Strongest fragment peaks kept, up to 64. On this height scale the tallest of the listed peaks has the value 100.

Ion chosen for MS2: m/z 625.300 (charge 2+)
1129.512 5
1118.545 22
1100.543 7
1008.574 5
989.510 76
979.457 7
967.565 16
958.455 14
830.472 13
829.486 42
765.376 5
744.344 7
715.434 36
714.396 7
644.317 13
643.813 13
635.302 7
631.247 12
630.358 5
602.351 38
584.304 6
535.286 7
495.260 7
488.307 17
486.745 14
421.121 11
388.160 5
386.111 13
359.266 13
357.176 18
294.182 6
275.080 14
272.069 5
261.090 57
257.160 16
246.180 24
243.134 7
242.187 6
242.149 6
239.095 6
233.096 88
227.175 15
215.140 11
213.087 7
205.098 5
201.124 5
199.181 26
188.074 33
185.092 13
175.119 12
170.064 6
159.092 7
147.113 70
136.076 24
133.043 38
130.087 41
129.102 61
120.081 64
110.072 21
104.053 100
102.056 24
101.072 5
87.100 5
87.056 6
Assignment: MEC(cam)NLNELVK
Estimated confidence: very high, 99%
Not ruled out: n/a
Modifications: carbamidomethylation on C3 | Cleavages seen: 9 of 9 | Source protein: Proteasome subunit alpha type-1 (PSMA1, P25786) | Species: Homo sapiens | Neutral mass: 1248.585 Da
What each peak is:
imm N	87.056
imm E	102.056
imm M	104.053
y1-H2O	129.102
y1-NH3	130.087
imm C(cam)	133.043
y1	147.113
int(EL-CO)	215.140
a2	233.096
int(EL)	243.134
y2	246.180
b2	261.090
int(C(cam)N)	275.080
int(LNE)	357.176
y3	359.266
b3	421.121
y8-NH3++	486.745
y4	488.307
y8++	495.260
y5	602.351
y6	715.434
y7	829.486
y8	989.510
y9-H2O	1100.543
y9	1118.545

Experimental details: Material from Homo sapiens was analysed. The sample: run type: fraction series; strain: Hep3B; material: cells; health: hepatocellular carcinoma; method: Q Exactive, data-dependent LC-MS/MS; fraction: fraction 7. How were the ions fragmented? By HCD.